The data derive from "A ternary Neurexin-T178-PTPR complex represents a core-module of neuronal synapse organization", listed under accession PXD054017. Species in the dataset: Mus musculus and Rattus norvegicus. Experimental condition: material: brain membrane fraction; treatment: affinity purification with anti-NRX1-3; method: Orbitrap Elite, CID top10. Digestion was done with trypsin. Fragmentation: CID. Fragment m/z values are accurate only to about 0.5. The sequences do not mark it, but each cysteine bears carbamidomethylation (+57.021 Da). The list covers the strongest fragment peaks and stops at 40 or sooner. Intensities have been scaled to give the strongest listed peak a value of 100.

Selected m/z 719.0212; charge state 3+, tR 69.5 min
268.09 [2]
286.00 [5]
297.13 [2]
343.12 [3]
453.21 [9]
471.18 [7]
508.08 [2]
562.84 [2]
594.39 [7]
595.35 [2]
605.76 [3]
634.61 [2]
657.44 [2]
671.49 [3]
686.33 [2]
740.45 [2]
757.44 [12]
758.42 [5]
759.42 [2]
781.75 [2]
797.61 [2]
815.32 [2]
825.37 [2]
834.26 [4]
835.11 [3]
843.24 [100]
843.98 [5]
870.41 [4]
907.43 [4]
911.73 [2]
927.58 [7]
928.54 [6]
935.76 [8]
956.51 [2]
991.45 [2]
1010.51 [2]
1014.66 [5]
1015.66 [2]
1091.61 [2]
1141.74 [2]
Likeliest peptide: (fo)-EQGQPFQGQLSGLYYNGLK
Est. probability: 85%
Formula: C97H143N25O31
Calculated mass: 2154.0382 Da
Precursor mass error: +1.7 ppm
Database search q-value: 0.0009
Neutral mass: 2154.042 Da
Order not shown by the fragments: E1-Q2, P5-L10, Y15-K19
Fragment matches:
| m/z | ion |
|---|---|
| 843.24 | y15²⁺ or b7 |
| 757.44 | y6 |
| 453.21 | b4-H2O |
| 935.76 | y17²⁺ |
| 927.58 | y8 |
| 471.18 | b4 |
| 594.39 | y5 |
| 758.42 | y6 M+1 |
| 1014.66 | y9 |
| 286.00 | b2 |
| 870.41 | y7 |
| 343.12 | b3 |
| 605.76 | b11-H2O²⁺ |
| 268.09 | b2-H2O |
| 1015.66 | y9 M+1 |
| 815.32 | a7 |
| 595.35 | y5 M+1 |